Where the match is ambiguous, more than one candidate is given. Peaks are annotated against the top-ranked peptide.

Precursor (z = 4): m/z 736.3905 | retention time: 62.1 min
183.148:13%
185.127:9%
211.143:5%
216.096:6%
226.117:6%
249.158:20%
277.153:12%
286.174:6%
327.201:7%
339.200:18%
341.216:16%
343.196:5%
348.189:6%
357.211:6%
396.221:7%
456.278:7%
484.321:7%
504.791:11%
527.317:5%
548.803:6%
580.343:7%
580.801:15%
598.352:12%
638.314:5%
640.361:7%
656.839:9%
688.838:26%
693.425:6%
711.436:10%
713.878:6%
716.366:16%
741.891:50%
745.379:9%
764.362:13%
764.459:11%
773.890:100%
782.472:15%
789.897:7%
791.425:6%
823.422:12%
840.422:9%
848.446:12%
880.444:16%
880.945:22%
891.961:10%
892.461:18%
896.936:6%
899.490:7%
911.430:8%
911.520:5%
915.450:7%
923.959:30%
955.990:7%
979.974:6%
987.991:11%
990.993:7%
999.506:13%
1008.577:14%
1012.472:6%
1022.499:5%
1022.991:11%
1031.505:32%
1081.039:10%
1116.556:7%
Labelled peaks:
mz,ion
580.801,y10^2
638.314,y11^2
688.838,y12^2
745.379,y13^2
773.890,y14^2
823.422,y15^2
880.444,y16^2
923.959,y17^2
987.991,y18^2
1031.505,y19^2
1081.039,y20^2
1116.556,y21^2
185.127,b2
286.174,b3
357.211,b4
456.278,b5
527.317,b6
598.352,b7
711.436,b8
782.472,b9
548.803,y10-CH4SO^2
656.839,y12-CH4SO^2
741.891,y14-CH4SO^2
791.425,y15-CH4SO^2
848.446,y16-CH4SO^2
891.961,y17-CH4SO^2
915.450,y17-NH3^2
955.990,y18-CH4SO^2
999.506,y19-CH4SO^2
1022.499,y19-H2O^2
1022.991,y19-NH3^2
339.200,b4-H2O
580.343,b7-H2O
693.425,b8-H2O
764.459,b9-H2O
216.096,int SQ
226.117,int PQ
327.201,int AALA
343.196,int ATAV
880.945,y16^2 iso1
892.461,y17-CH4SO^2 iso1
Candidates:
* LATAVAALAVSQSNVGITDRPQLAAM(ox)MAR: 50%
* LATAVAALAVSQSNVGITDRPQLAAMM(ox)AR: 50%

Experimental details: The peptides result from digestion with trypsin. Data were collected with HCD fragmentation on Orbitrap Fusion Lumos.